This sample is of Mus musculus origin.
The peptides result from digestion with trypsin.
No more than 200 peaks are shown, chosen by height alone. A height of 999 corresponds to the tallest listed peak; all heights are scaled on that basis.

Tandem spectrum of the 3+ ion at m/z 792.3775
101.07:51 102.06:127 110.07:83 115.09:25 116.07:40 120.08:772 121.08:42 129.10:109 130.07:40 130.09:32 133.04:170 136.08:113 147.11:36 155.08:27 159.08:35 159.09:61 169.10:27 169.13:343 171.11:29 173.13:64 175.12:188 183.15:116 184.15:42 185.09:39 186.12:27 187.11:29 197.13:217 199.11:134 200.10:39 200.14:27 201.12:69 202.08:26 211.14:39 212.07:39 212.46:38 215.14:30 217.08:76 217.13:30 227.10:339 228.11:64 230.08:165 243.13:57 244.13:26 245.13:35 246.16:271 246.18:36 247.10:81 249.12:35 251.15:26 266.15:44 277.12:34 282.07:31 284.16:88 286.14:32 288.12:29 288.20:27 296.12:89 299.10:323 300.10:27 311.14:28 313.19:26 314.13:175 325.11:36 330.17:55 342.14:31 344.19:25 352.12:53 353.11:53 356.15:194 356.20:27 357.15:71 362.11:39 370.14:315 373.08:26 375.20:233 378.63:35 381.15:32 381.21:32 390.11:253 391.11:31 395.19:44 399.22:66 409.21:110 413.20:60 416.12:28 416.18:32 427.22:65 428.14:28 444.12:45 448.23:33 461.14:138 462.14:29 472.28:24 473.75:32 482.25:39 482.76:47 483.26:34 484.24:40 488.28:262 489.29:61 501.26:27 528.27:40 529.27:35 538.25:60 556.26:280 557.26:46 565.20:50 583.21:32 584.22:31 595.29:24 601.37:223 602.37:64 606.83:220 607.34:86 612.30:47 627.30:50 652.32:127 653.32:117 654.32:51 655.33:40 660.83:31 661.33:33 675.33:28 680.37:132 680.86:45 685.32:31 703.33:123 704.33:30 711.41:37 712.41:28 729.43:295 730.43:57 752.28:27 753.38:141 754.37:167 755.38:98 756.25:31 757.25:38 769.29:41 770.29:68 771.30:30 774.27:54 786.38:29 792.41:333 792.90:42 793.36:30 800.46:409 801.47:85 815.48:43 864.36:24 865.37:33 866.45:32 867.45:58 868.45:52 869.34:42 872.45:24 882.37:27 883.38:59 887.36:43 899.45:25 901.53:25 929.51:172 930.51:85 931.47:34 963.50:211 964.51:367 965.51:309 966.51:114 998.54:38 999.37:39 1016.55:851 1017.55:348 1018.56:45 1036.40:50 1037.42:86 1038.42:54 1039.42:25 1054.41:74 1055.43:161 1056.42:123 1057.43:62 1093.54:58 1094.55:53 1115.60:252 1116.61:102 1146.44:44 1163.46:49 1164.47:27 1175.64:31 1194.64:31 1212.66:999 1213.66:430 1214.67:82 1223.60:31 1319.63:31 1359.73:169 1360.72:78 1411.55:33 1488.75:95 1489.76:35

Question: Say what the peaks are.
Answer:
y1 +R 175.12
y2 +A 246.16
y3 +E 375.20
y4 +L 488.28
y5 +I 601.37
y6 +Q 729.43
y7 +A 800.46
y8 +E 929.51
y9 +S 1016.55
y10 +V 1115.60
y11 +P 1212.66
y11++ 606.83
y12 +F 1359.73
y12++ 680.37
y13 +E 1488.75
b2 +DN 230.08
b3 +C[+57.0215] 390.11
b4 +A 461.14
b7 +PES 774.27
b8 +I 887.36
b10 +EF 1163.46
y6-H2O 711.41
y11-H2O 1194.64
b2-H2O 212.07
b3-NH3 373.08
b4-NH3 444.12
b7-H2O 756.25
b7-NH3 757.25
b8-H2O 869.34
b9-NH3 999.37
b10-NH3 1146.44
a2 202.08
a3 362.11
parent-H2O+++ 786.38
internal-AP 169.10
internal-PV-CO 169.13
internal-SI-CO 173.13
internal-VS 187.11
internal-PV 197.13
internal-PE-CO 199.11
internal-AQ 200.10
internal-SI 201.12
internal-IE-CO 215.14
internal-ES 217.08
internal-FP-CO 217.13
internal-PE 227.10
internal-IE 243.13
internal-FP 245.13
internal-EF-CO 249.12
internal-PVS-H2O 266.15
internal-EF 277.12
internal-PVS 284.16
internal-SEA 288.12
internal-PES-H2O 296.12
internal-AQI 313.19
internal-PES 314.13
internal-ESI 330.17
internal-FPV 344.19
internal-PVSE 413.20
internal-SEAQ 416.18
internal-PESI 427.22
internal-PVSEA 484.24
internal-PESIE 556.26
internal-PVSEAQ 612.30
internal-PESIEF 703.33
immonium Q 101.07
immonium E 102.06
immonium F 120.08
immonium C(cam) 133.04
immonium F isotope 121.08
internal-PE isotope 228.11
b3 isotope 391.11
b4 isotope 462.14
y4 isotope 489.29
internal-PESIE isotope 557.26
y5 isotope 602.37
y11++ isotope 607.34
internal-PESIEF isotope 704.33
y6 isotope 730.43
y7 isotope 801.47
y8 isotope 930.51
y9 isotope 1017.55
y9 2nd isotope 1018.56
y10 isotope 1116.61
b10 isotope 1164.47
y11 isotope 1213.66
y11 2nd isotope 1214.67
y13 isotope 1489.76

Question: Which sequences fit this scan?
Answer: DNC[+57.0215]APESIEFPVSEAQILEAR
Est. probability: 99%
Could also be: none found

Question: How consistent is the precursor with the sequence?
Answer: Theoretical m/z = 792.3776, thus error = -0.2 ppm.

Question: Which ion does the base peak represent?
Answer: Peak m/z 1212.66 -> y11: the last 11 residues (PVSEAQILEAR), charge 1+.